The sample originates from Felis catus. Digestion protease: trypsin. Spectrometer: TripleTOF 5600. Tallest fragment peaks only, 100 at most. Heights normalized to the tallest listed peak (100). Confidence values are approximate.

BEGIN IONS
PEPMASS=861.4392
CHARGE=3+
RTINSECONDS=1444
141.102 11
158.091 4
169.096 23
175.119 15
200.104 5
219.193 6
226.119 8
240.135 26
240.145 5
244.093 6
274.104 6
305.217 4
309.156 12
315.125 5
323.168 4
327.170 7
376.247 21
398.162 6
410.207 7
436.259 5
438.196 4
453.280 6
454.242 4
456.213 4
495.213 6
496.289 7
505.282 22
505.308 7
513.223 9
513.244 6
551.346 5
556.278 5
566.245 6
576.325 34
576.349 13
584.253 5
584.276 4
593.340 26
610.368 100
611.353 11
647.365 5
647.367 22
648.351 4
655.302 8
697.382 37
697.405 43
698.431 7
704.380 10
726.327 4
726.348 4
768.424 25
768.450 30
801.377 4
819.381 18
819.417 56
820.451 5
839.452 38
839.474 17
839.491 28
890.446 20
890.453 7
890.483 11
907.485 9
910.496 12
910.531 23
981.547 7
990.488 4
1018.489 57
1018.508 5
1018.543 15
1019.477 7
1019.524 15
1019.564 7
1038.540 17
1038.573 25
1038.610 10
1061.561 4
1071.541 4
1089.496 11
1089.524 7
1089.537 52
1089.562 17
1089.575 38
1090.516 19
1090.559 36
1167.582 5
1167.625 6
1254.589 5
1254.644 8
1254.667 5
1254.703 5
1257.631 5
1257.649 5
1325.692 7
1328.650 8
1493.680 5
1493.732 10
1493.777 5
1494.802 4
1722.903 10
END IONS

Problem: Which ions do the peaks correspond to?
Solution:
175.12 y1 +R
610.37 y5
697.41 y6 +S
768.42 y7 +A
839.47 y8 +A
910.50 y9 +A
981.55 y10 +A
1038.57 y11 +G
1167.63 y12 +E
1254.64 y13 +S
1325.69 y14 +A
1493.78 y16 +PA
376.25 b1 +(itraq8)-A
576.33 b3 +EA
647.37 b4 +A
704.38 b5 +G
819.42 b6 +D
890.45 b7 +A
1018.51 b8 +Q
1089.54 b9 +A
1257.63 b11 +PA
1328.65 b12 +A
158.09 y1-NH3
496.29 y4-NH3
593.34 y5-NH3
1071.54 b9-H2O
200.10 int. AAG
240.14 int. APA
244.09 int. AGD
274.10 int. SEG
436.26 int. PPQL

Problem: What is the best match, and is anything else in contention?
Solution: (itraq8)-AEAAGDAQAPAASEGAAAASPPQLR
Certainty: 0.99
Lower-ranked matches: none close

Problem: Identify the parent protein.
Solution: Enoyl reductase (ER) domain-containing protein (VAT1, A0ABI7WPM1), residues 111 to 135.

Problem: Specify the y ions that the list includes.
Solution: y1, y5, y6, y7, y8, y9, y10, y11, y12, y13, y14 and y16.

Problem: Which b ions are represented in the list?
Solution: b1, b3, b4, b5, b6, b7, b8, b9, b11 and b12.